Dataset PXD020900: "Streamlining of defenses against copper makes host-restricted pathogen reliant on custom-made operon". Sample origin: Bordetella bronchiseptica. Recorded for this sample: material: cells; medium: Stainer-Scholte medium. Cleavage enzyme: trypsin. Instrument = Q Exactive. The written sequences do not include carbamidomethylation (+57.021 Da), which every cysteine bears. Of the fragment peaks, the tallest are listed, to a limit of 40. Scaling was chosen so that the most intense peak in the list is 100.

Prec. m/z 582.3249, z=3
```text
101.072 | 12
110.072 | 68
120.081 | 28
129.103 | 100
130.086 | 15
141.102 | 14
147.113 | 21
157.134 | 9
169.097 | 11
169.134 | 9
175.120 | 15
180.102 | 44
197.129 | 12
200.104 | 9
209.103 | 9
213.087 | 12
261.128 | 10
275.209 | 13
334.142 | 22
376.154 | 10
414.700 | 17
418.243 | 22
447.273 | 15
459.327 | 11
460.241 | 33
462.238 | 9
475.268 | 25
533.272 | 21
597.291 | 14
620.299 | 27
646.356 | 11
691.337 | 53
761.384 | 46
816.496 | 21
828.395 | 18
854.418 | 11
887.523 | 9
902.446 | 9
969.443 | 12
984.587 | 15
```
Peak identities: 147.113 y1, 275.209 y2, 459.327 y4, 816.496 y7, 887.523 y8, 984.587 y9, 462.238 b4, 533.272 b5, 646.356 b6, 761.384 b7, 129.103 y1-H2O, 130.086 y1-NH3, 334.142 AFD internal, 101.072 imm Q, 120.081 imm F
Match: KAFDALDPATQQALKK
Estimated confidence: firm
Chemical formula: C78H129N21O24; Theoretical neutral mass: 1743.9519 Da; Share of listed intensity explained: 42%; Source protein: ABC transporter, substrate-binding protein, family 7 (L490_2801, A0ABR4RL34); Position in protein: 251-266